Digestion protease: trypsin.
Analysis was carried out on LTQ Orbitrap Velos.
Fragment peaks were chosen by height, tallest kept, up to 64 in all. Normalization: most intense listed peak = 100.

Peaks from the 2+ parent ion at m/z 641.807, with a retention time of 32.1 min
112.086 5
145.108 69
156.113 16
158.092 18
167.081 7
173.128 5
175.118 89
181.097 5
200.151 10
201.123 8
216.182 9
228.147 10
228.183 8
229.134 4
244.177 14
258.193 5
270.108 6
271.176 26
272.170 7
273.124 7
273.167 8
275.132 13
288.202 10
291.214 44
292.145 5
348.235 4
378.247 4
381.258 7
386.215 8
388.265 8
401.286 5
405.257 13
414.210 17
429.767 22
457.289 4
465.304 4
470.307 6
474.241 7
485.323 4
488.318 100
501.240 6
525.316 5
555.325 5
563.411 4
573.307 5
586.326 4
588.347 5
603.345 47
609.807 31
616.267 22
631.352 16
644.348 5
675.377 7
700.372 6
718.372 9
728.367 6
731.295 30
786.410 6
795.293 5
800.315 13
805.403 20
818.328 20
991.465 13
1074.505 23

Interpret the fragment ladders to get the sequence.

Since the precursor at m/z 641.807 has charge 2+, its neutral mass is 1281.599 Da.

y series, C-terminal end first, starting from the mass of water plus a proton (19.018):
y1 175.118: +156.100 = R
y2 288.202: +113.084 = L/I
y3 401.286: +113.084 = L/I
y4 488.318: +87.032 = S
y5 603.345: +115.027 = D
y6 718.372: +115.027 = D
y7 805.403: +87.031 = S
y? 991.465: +186.062 = a gap, perhaps W, or A + D, or E + G
MH+ minus the last y ion: 291.14 = M(+15.99) with the terminal +144.10

b ions: N-terminus first, starting mass one proton (1.007):
b1 292.145: +291.138 = M(+15.99) with the terminal +144.10
b? 795.293: +503.148 = a gap that this step does not resolve

Combined: [iTRAQ4plex]-M[Oxidation][gap 186.062]SDDSLLR. These steps give only the mass of each gap. Mass does not tell L from I, so L stands for either.

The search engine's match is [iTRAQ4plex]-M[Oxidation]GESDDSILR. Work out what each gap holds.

186.062 Da is GE, whose residues add up to 186.064.
The peptide's calculated mass is 1281.599 Da.

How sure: 99%
Fragment ions: 175.12 -> y1 +R; 288.20 -> y2 +L; 401.29 -> y3 +I; 488.32 -> y4 +S; 603.35 -> y5 +D; 718.37 -> y6 +D; 805.40 -> y7 +S; 991.47 -> y9 +GE; 292.15 -> b1 +[iTRAQ4plex]-M[Oxidation]; 795.29 -> b6; 158.09 -> y1-NH3; 271.18 -> y2-NH3; 470.31 -> y4-H2O; 414.21 -> b3-CH4SO; 501.24 -> b4-CH4SO; 616.27 -> b5-CH4SO; 731.30 -> b6-CH4SO; 818.33 -> b7-CH4SO; 609.81 -> p-CH4SO 2+; 112.09 -> imm(R-NH3); 145.11 -> intact tag